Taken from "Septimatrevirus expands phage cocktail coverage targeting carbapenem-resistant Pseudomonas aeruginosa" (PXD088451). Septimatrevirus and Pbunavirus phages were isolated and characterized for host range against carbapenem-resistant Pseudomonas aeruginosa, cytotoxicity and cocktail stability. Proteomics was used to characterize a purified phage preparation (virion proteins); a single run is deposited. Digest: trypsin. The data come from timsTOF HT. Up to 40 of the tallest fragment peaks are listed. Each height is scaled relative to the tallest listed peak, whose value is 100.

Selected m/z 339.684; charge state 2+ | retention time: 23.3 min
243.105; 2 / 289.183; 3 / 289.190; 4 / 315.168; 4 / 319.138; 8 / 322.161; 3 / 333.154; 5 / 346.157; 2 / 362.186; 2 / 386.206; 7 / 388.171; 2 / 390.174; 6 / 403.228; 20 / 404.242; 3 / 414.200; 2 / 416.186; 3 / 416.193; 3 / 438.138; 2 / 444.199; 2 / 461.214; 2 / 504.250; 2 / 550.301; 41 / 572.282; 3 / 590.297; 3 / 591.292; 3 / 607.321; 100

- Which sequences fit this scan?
  AGFNAAK 99%

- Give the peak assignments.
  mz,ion
289.190,y(3)
403.228,y(4)
550.301,y(5)
607.321,y(6)
390.174,b(4)
461.214,b(5)
386.206,y(4)-17
590.297,y(6)-17
319.138,int. GFN
333.154,int. FNA